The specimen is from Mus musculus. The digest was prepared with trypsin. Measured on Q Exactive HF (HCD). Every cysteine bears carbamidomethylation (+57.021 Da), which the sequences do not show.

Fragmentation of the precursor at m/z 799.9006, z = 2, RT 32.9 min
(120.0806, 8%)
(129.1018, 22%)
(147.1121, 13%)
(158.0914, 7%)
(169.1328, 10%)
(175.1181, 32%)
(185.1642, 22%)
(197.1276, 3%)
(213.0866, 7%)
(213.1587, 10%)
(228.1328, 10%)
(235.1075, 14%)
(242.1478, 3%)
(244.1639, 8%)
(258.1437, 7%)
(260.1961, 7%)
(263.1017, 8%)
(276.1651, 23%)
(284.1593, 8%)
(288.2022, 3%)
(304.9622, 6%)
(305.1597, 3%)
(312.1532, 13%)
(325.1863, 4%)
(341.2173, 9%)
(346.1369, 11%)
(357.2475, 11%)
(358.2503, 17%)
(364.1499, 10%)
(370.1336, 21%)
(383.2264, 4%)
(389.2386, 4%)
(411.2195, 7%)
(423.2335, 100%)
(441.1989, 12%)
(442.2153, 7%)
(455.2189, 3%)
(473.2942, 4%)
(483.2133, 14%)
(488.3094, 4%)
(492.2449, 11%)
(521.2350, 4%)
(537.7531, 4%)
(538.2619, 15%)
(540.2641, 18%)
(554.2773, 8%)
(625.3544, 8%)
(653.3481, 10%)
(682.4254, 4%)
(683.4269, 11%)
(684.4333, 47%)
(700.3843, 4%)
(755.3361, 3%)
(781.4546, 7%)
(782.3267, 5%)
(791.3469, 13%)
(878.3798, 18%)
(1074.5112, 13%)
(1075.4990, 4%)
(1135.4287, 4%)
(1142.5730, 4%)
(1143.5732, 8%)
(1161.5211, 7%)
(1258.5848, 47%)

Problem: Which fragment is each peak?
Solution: y12+ = 1258.5848, y1+ = 175.1181, y2+ = 276.1651, a2+ = 185.1642, y8+ = 878.3798, y7+ = 791.3469, y10+ = 1074.5112, y4+ = 492.2449, b2+ = 213.1587, b3+ = 341.2173, internal SPV = 284.1593, y11+ = 1161.5211, y1-NH3+ = 158.0914, y10++ = 537.7531

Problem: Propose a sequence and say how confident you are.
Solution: VLQPSPVSPSDTDTR
Match confidence: 99%

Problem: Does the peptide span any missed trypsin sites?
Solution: Zero missed sites.

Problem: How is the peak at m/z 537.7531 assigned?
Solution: m/z: 537.7531 | Ion: y10++ | Description: the last 10 residues (PVSPSDTDTR), charge 2+

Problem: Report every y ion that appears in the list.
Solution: y1, y2, y4, y7, y8, y10, y11 and y12.

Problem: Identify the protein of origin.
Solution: Gem (Nuclear organelle) associated protein 4 (Gemin4, Q6P6L6), residues 77 to 91.